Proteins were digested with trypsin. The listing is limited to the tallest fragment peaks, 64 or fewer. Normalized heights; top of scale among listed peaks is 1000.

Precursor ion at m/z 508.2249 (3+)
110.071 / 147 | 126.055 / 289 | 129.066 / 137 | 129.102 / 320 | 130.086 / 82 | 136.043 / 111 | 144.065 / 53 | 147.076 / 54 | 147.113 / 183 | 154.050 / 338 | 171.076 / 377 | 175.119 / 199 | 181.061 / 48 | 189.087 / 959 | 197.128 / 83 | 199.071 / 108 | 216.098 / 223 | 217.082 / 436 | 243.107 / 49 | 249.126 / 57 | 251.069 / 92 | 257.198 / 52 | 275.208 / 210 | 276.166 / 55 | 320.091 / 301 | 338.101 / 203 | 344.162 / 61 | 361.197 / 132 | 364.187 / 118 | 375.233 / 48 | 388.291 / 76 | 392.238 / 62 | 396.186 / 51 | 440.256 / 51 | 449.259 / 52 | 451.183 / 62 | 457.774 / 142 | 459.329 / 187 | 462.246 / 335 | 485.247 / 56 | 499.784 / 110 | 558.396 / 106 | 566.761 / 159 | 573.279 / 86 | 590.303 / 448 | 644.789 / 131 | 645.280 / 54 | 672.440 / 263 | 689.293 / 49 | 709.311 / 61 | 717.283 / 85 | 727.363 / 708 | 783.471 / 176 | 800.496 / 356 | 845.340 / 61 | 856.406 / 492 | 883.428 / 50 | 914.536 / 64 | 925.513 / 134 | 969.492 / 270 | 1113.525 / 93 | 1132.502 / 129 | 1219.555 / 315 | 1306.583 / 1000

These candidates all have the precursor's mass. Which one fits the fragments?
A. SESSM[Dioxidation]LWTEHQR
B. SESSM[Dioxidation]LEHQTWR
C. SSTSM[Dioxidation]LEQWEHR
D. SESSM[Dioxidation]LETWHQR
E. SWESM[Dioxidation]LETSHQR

Which one? B, SESSM[Dioxidation]LEHQTWR.

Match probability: 90%
Matched peaks:
175.119 y1
361.197 y2
462.246 y3
590.303 y4
727.363 y5
364.187 y5^2+
856.406 y6
969.492 y7
485.247 y7^2+
566.761 y8^2+
1219.555 y9
1306.583 y10
217.082 b2
573.279 y4-17
644.789 y10-18^2+
645.280 y10-17^2+
709.311 y11-18^2+
199.071 b2-18
189.087 a2
251.069 int. SM[Dioxidation]
320.091 int. SSM[Dioxidation]-18
338.101 int. SSM[Dioxidation]
451.183 int. SSM[Dioxidation]L
110.071 imm(H)